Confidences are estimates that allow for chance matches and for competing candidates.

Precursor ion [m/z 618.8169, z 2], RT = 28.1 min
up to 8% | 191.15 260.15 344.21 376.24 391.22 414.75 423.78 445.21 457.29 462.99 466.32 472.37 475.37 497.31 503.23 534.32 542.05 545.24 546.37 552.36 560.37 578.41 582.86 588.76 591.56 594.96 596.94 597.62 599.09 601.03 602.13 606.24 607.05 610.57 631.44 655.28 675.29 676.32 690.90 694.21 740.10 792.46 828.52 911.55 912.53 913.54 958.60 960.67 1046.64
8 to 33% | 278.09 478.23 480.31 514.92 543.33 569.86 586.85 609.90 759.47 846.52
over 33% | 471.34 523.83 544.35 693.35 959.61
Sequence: [TMT6plex]-NTVSQSISGD (prob. 99%)
Modified residues: a TMT 6/10/11-plex tag on the N-terminus
Precursor error: -0.3 ppm
Explained intensity: 50%
Backbone bonds with an ion: 6 of 9
Species: Homo sapiens
Residues the ladder does not order: N1-V3, G9-D10
Explained peaks:
mz,ion
278.09,y3
391.22,y4
478.23,y5
544.35,b3
545.24,b3 M+1
606.24,y6
609.90,precursor-H2O^2+
631.44,b4
675.29,y7-H2O
693.35,y7
694.21,y7 M+1
759.47,b5
828.52,b6-H2O
846.52,b6
959.61,b7
960.67,b7 M+1
1046.64,b8

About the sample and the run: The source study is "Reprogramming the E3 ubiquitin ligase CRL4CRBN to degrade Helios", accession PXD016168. The sample was taken from Homo sapiens. Recorded for this sample: run type: fraction series; strain: Jurkat; material: cells; health: T-cell acute lymphoblastic leukemia cell line; time: 4 hours; tmt channels: vehicle (DMSO) x3, ALV1 1 µM, ALV2 1 µM; fraction: 24. The proteins were cleaved with trypsin. Spectra were recorded on Orbitrap Fusion Lumos using CID fragmentation. Low-resolution MS/MS; allow 0.5 m/z on fragment masses.